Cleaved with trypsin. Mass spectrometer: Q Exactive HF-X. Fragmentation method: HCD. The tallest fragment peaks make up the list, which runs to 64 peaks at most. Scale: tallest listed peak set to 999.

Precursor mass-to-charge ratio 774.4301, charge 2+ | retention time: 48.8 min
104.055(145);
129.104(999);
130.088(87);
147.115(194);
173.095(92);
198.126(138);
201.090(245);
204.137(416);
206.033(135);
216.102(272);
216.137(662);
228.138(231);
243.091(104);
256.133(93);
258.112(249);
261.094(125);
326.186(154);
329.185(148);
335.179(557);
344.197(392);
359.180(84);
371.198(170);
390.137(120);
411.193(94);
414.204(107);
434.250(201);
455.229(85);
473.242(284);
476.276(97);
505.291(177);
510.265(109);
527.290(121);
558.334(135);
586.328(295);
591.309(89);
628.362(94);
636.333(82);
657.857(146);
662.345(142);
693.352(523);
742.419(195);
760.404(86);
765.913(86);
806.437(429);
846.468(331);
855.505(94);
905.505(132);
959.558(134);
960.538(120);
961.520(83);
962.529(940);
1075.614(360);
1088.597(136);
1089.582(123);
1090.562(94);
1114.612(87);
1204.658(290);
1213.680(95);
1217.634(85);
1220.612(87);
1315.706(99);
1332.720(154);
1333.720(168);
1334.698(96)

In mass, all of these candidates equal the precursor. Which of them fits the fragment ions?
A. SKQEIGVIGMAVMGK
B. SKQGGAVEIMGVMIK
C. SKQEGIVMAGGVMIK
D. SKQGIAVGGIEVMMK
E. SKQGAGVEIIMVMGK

Candidate A. How many b and y ions match? 20 for A, 5 for B, 10 for C, 5 for D and 10 for E.

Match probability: 0.99
Peaks accounted for:
104.055  M immonium
129.104  y1-H2O+
130.088  y1-NH3+
147.115  y1+
198.126  b2-H2O+
204.137  y2+
216.137  b2+
258.112  int. QE
326.186  b3-H2O+
335.179  y3+
344.197  b3+
359.180  int. GMAV
371.198  int. QEI
434.250  y4+
455.229  b4-H2O+
473.242  b4+
505.291  y5+
558.334  a5+
586.328  b5+
636.333  y6+
657.857  y13-H2O++
693.352  y7+
742.419  b7+
765.913  prec-NH3++
806.437  y8+
855.505  b8+
905.505  y9+
962.529  y10+
1075.614  y11+
1114.612  b11+
1204.658  y12+
1213.680  b12+
1332.720  y13+
1333.720  y13+ isotope